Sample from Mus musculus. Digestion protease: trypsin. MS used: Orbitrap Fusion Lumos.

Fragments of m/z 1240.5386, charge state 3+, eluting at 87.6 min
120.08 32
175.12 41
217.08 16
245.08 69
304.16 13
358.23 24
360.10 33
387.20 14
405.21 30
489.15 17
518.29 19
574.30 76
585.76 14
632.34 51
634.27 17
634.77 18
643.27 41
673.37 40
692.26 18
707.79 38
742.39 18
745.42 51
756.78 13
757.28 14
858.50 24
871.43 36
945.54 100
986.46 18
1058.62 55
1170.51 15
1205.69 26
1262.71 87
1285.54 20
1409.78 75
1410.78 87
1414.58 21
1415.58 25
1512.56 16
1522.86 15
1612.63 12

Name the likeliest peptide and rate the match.
[+229.1629]-QTDVS[+79.9663]EDS[+79.9663]DDEVDEDEIFGFISLLNLTER (confident, 99%)

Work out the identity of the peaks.
imm F (120.08), y1 (175.12), internal TD (217.08), internal ED (245.08), y2 (304.16), b1 (358.23), internal DDE (360.10), y3-H2O (387.20), y3 (405.21), internal DEDE (489.15), y4 (518.29), b3 (574.30), y5 (632.34), b4 (673.37), b5-H3PO4 (742.39), y6 (745.42), y7 (858.50), b6-H3PO4 (871.43), y8 (945.54), b7-H3PO4 (986.46), y9 (1058.62), y10 (1205.69), y11 (1262.71), y12 (1409.78), y12 isotope (1410.78), b11-H3PO4 (1512.56), y13 (1522.86)